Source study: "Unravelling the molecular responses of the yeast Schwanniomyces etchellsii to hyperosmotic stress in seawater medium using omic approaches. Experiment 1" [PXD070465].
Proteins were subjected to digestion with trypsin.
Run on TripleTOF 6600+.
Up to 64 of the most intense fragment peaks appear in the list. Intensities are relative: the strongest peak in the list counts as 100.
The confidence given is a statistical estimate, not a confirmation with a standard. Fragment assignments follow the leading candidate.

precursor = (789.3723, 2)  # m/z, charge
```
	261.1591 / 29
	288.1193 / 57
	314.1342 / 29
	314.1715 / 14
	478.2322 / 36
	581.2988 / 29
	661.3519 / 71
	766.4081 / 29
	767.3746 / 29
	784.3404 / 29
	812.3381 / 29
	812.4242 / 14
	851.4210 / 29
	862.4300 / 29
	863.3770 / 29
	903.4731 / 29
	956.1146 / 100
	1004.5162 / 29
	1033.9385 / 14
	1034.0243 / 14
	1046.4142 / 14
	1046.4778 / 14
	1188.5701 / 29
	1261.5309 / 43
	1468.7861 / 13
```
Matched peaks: 766.41 -> y7, 903.47 -> y8, 1004.52 -> y9, 812.34 -> b6, 1261.53 -> b10, 784.34 -> a6
Peptide call: (pyro)-QWFETHYGQTLGK, probability 0.90
Monoisotopic mass: 1576.7310 Da
Matched intensity: 24%
Backbone bonds with an ion: 4 of 12
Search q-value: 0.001
Observed mass: 1576.730 Da